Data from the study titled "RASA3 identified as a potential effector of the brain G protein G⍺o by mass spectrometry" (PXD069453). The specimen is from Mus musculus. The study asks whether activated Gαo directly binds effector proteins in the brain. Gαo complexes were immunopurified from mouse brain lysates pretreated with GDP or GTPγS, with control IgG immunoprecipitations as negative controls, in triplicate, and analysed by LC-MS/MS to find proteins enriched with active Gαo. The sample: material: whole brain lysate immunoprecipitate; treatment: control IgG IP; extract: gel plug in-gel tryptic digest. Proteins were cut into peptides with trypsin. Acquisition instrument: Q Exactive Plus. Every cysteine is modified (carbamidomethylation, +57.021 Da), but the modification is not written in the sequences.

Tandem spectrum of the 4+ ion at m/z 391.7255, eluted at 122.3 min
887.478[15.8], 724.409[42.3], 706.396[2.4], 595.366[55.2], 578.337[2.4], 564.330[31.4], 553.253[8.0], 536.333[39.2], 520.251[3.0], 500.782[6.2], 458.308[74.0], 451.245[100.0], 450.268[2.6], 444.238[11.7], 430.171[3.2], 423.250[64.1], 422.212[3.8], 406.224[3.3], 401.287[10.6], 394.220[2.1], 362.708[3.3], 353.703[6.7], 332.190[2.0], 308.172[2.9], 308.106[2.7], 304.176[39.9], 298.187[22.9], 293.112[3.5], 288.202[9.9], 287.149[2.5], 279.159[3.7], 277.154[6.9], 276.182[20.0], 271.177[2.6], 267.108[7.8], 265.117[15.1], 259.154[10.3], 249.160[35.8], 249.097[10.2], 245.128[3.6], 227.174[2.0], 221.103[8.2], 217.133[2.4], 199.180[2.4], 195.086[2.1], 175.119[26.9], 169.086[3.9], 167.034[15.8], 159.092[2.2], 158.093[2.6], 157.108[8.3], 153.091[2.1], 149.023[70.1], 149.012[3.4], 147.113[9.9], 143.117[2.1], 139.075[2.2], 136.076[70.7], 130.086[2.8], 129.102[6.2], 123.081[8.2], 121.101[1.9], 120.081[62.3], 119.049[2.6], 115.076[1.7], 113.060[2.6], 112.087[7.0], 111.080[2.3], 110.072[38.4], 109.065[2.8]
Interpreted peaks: {"y1 +R": 175.12, "y2 +L": 288.20, "y3 +L": 401.29, "y4 +G": 458.31, "y5 +H": 595.37, "y5²⁺": 298.19, "y6 +E": 724.41, "y6²⁺": 362.71, "y7 +Y": 887.48, "y7²⁺": 444.24, "y8²⁺ +L": 500.78, "b2 +RF": 304.18, "b3 +F": 451.25, "b4 +I": 564.33, "y1-H2O": 157.11, "y1-NH3": 158.09, "y2-NH3": 271.18, "y5-NH3": 578.34, "y6-H2O": 706.40, "y6-H2O²⁺": 353.70, "b2-NH3": 287.15, "a2": 276.18, "a3": 423.25, "a4": 536.33, "internal HG": 195.09, "internal IL-CO": 199.18, "internal IL": 227.17, "internal EH-H2O": 249.10, "internal LY-CO": 249.16, "internal YE-CO": 265.12, "internal EH": 267.11, "internal LY": 277.15, "internal YE": 293.11, "internal HGL": 308.17, "internal YEH": 430.17, "immonium H": 110.07, "immonium R-NH3": 112.09, "immonium F": 120.08, "immonium Y": 136.08}
Best hit: RFFILYEHGLLR
Est. probability: 0.99
Chemical formula: C76H114N20O16
Calculated monoisotopic mass: 1562.8722 Da
Explained intensity: 81%
Bond coverage: 10 of 11
Residues whose order the peaks leave open: R1-F2